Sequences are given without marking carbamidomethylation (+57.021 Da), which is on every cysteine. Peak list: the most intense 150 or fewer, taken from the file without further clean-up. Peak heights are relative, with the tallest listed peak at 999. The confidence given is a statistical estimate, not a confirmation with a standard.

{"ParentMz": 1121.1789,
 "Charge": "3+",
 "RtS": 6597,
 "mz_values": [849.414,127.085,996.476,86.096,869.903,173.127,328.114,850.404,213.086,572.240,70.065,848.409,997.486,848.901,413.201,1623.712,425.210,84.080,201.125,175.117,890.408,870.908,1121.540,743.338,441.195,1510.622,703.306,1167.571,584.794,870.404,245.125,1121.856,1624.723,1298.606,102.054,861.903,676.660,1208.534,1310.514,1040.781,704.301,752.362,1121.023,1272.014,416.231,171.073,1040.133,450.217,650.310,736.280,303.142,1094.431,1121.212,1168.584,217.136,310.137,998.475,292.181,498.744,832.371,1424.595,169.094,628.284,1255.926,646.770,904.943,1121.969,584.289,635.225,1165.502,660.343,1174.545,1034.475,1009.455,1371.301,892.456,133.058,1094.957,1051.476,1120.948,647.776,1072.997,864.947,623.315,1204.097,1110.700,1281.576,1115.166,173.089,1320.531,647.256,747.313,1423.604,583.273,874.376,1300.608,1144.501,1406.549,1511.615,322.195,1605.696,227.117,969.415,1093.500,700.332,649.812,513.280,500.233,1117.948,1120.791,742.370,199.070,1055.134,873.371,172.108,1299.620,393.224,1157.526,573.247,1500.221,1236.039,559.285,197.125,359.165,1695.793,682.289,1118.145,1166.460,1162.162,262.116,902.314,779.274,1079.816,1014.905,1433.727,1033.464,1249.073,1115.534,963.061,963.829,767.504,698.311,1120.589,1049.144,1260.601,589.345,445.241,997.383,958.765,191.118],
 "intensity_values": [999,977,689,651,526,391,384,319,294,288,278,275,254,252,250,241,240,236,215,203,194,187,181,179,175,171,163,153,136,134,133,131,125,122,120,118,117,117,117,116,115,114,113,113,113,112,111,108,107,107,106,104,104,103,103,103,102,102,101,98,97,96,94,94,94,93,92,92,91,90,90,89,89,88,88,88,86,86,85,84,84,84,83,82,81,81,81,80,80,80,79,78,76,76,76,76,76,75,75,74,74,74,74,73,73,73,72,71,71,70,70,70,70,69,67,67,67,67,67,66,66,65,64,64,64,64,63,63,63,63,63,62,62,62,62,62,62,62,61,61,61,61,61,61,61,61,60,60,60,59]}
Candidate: TVPFNTDQFDESEIPDDIMK[+43.0058]FPETEAFR
Assignment confidence: uncertain
Observed mass: 3360.515 Da
Annotation: 849.414 (y7); 996.476 (y8); 86.096 (imm L/I); 869.903 (y14++); 173.127 (a2); 328.114 (internal PDD); 572.240 (internal PDDIM); 70.065 (imm P); 997.486 (y8 13C); 1623.712 (b14); 425.210 (y7++); 201.125 (b2); 175.117 (y1); 870.908 (y14++ 13C2); 743.338 (internal PDDIMK[+43.0058]); 441.195 (internal IPDD); 1510.622 (b13); 703.306 (internal PFNTDQ); 1167.571 (y9); 870.404 (y14++ 13C); 1624.723 (b14 13C); 1298.606 (y10); 102.054 (imm E); 752.362 (y6); 416.231 (internal IMK[+43.0058]); 450.217 (internal MK[+43.0058]F); 650.310 (y10++ 13C); 1168.584 (y9 13C); 498.744 (y8++); 832.371 (y7-NH3); 584.289 (y9++); 1165.502 (b10); 660.343 (b6); 1174.545 (b20-H2O++); 1034.475 (y17++); 623.315 (y5); 1281.576 (y10-NH3); 1115.166 (p-H2O+++); 1511.615 (b13 13C); 1605.696 (b14-H2O); 649.812 (y10++); 1299.620 (y10 13C); 393.224 (y3); 573.247 (internal PDDIM 13C); 559.285 (b5); 1033.464 (b9-NH3); 445.241 (b4)

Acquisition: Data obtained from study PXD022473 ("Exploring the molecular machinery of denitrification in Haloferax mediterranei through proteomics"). The material is from Haloferax mediterranei ATCC 33500. Conditions of this sample: strain: R-4 (ATCC 33500); material: membrane fraction (detergent micelles); genotype: wild type; treatment: anaerobic with 50 mM nitrate (denitrifying); time: 6 days anaerobic incubation; medium: 20% salt water with 0.5% yeast extract; extract: Triton X-100 solubilised membrane proteins; method: reversed-phase peptide LC, positive ESI QTOF, Auto MS/MS. The digest was prepared with trypsin. The fragmentation method was CID.